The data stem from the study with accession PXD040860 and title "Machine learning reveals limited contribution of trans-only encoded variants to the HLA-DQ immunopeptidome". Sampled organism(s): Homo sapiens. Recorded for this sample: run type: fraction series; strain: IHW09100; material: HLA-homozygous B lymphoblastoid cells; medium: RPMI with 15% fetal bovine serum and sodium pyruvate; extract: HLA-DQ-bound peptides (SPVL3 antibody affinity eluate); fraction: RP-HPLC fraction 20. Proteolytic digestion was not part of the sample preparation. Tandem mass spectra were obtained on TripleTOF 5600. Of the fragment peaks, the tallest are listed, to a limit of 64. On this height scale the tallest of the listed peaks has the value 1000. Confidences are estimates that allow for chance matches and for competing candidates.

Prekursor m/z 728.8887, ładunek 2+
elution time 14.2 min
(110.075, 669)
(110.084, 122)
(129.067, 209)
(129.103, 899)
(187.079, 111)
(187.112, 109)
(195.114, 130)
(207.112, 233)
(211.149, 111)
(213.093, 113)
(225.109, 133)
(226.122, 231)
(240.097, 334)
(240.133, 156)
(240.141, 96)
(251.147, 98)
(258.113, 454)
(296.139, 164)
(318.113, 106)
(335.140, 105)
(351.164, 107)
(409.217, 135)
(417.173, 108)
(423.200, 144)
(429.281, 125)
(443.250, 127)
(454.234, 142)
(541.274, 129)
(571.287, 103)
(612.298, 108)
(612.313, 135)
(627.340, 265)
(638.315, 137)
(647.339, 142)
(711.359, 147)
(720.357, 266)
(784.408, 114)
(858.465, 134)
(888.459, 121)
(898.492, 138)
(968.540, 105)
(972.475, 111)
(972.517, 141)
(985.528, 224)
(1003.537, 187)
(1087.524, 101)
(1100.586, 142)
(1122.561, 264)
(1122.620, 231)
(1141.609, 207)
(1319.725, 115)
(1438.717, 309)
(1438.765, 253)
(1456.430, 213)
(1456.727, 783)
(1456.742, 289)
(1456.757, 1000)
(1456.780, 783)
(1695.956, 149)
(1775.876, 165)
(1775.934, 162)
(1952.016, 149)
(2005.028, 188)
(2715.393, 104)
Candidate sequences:
- EQVKNFVASHIAN - 99%
Calculated monoisotopic mass: 1455.7470 Da | Share of listed intensity explained: 32% | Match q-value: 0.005 | Precursor neutral mass: 1455.763 Da
Fragment assignments: 240.10 -> b2-H2O | 258.11 -> b2 | 296.14 -> internal ASH | 409.22 -> internal ASHI | 454.23 -> y4 | 541.27 -> y5 | 612.31 -> y6 | 627.34 -> b11(2+) | 711.36 -> y7 | 720.36 -> parent-NH3(2+) | 858.47 -> y8 | 898.49 -> b8-H2O | 972.48 -> y9 | 985.53 -> b9-H2O | 1003.54 -> b9 | 1100.59 -> y10 | 1122.56 -> b10-H2O | 1456.76 -> parent